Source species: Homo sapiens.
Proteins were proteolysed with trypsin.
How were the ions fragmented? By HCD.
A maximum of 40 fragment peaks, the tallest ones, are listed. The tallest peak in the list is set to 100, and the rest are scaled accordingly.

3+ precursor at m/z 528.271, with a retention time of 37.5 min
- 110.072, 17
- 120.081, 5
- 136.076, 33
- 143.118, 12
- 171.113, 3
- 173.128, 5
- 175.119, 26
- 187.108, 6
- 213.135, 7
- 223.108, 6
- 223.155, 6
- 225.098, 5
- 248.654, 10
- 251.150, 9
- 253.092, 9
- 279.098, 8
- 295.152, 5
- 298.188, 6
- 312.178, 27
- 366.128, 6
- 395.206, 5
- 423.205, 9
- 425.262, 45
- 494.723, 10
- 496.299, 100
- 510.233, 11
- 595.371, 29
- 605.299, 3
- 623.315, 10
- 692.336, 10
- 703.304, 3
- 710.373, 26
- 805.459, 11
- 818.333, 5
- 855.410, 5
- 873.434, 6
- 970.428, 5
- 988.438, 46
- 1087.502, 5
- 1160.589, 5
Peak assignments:
ion	m/z
y1 +R	175.119
y2 +H	312.178
y3 +L	425.262
y3++	213.135
y4 +A	496.299
y4++	248.654
y5 +V	595.371
y5++	298.188
b2 +GL	171.113
b5 +N[Deamidated]HS	510.233
b6 +L	623.315
b9 +SYD	988.438
b9++	494.723
b10 +V	1087.502
y2-NH3	295.152
b6-H2O	605.299
b7-H2O	692.336
b9-H2O	970.428
a2	143.118
int. LH-CO	223.155
int. HS	225.098
int. LH	251.150
int. N[Deamidated]H	253.092
int. YD	279.098
int. SYD	366.128
imm. H	110.072
imm. Y	136.076
Interpretation: GLN[Deamidated]HSLSYDVALHR
Probability: 99%
PTMs: deamidation on N3; Formula: C69H107N21O22; Calculated mass: 1581.7900 Da; Bond coverage: 8 of 13; Measured neutral mass: 1581.791 Da